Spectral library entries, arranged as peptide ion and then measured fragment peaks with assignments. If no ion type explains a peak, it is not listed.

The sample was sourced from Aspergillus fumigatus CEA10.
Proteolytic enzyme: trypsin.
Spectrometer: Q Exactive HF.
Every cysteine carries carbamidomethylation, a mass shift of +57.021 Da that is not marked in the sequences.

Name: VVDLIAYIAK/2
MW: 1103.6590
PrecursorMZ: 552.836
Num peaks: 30
129.102 13 y1-H2O
130.086 8 y1-NH3
136.076 15 imm(Y)
147.113 19 y1
157.134 2 internal IA-CO
171.149 40 a2
185.129 8 internal IA
199.145 11 b2
199.180 3 internal LI-CO
200.139 2 y2-H2O
201.123 100 y2-NH3
207.113 2 internal AY-CO
218.150 9 y2
227.175 3 internal LI
229.118 22 internal DL
235.107 5 internal AY
298.211 3 internal LIA
314.171 17 b3
328.185 2 internal VDL
331.235 7 y3
342.203 13 internal DLI
348.192 10 internal IAY
413.239 16 internal DLIA
461.278 3 internal LIAY
494.298 6 y4
548.309 2 y5-NH3
565.334 7 y5
678.419 6 y6
791.503 4 y7
906.528 8 y8
Match probability: 0.99

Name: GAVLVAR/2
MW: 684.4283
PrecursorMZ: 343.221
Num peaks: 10
129.066 13 b2
171.113 10 internal AV
175.119 60 y1
185.165 28 internal VL-CO
213.159 18 internal VL
229.130 22 y2-NH3
246.155 18 y2
345.224 47 y3
458.308 100 y4
557.377 37 y5
Match probability: 0.98